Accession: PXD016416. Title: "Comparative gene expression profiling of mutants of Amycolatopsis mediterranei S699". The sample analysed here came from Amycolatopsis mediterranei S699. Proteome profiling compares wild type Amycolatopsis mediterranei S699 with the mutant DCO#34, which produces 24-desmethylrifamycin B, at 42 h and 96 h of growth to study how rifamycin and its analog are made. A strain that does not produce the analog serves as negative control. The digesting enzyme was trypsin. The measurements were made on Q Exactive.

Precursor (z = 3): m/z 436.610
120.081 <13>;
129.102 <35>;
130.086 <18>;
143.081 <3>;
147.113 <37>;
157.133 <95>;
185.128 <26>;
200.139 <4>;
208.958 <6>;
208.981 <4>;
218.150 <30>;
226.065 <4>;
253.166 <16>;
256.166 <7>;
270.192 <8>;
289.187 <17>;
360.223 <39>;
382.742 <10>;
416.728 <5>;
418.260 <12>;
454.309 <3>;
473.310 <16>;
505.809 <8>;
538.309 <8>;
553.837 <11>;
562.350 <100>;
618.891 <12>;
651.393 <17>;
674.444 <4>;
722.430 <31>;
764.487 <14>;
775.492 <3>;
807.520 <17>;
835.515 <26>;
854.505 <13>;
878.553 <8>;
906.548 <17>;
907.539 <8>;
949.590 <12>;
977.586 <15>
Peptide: ALLRPGNLLAAAK
Confidence in the match: confident, 99%
Calculated monoisotopic mass: 1306.8085 Da
Matched intensity: 78%
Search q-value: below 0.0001
Neutral mass: 1306.808 Da
Order not shown by the fragments: P5-N7
Identified fragments:
* 147.113 = y1+
* 218.150 = y2+
* 289.187 = y3+
* 360.223 = y4+
* 473.310 = y5+
* 854.505 = y9+
* 505.809 = y10++
* 562.350 = y11++
* 618.891 = y12++
* 185.128 = b2+
* 454.309 = b4+
* 722.430 = b7+
* 835.515 = b8+
* 418.260 = b8++
* 129.102 = y1-H2O+
* 130.086 = y1-NH3+
* 200.139 = y2-H2O+
* 553.837 = y11-NH3++
* 157.133 = a2+
* 807.520 = a8+
* 143.081 = int. AA
* 256.166 = int. LAA
* 270.192 = int. LR